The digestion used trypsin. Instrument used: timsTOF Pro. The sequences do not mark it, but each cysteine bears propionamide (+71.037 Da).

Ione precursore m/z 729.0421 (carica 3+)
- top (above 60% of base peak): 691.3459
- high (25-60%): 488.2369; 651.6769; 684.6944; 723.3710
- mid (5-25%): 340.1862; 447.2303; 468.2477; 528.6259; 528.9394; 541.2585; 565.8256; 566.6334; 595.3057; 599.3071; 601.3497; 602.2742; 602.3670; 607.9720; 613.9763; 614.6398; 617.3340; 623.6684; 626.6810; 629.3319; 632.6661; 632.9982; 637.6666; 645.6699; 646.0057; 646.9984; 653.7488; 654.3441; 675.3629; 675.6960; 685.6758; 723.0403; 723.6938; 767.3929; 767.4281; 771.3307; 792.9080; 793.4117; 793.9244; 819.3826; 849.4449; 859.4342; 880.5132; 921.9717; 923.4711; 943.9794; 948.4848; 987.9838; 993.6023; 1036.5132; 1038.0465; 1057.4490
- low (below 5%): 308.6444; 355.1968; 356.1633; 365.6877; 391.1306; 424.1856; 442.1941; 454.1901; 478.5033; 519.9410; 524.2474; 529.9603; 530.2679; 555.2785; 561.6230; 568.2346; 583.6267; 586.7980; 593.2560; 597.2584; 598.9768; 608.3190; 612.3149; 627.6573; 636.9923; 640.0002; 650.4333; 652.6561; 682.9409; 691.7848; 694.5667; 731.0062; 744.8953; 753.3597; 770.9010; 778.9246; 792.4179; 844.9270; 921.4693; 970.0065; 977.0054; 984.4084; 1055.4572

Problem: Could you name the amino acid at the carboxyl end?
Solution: Aspartate, i.e. D.

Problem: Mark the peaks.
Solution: y5 (488.2369); y6 (602.2742); y9 (984.4084); y10 (1055.4572); y16^2 (859.4342); y17^2 (923.4711); y18^2 (987.9838); y19^2 (1036.5132); y19^3 (691.3459); b3 (340.1862); b4 (468.2477); b5 (555.2785); b6 (654.3441); b7 (767.4281); b8 (880.5132); b9 (993.6023); b10^2 (565.8256); b11^2 (601.3497); b14^2 (792.4179); b15^2 (849.4449); b17^2 (948.4848); b18^2 (977.0054); p-H2O^3 (723.0403); p-NH3^3 (723.3710); int(PTGV) (355.1968); int(PEQS) (442.1941); int(PEQSV) (541.2585)

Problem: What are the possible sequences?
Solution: IPEQSVLLLHACAHNPTGVD
Assignment confidence: 0.99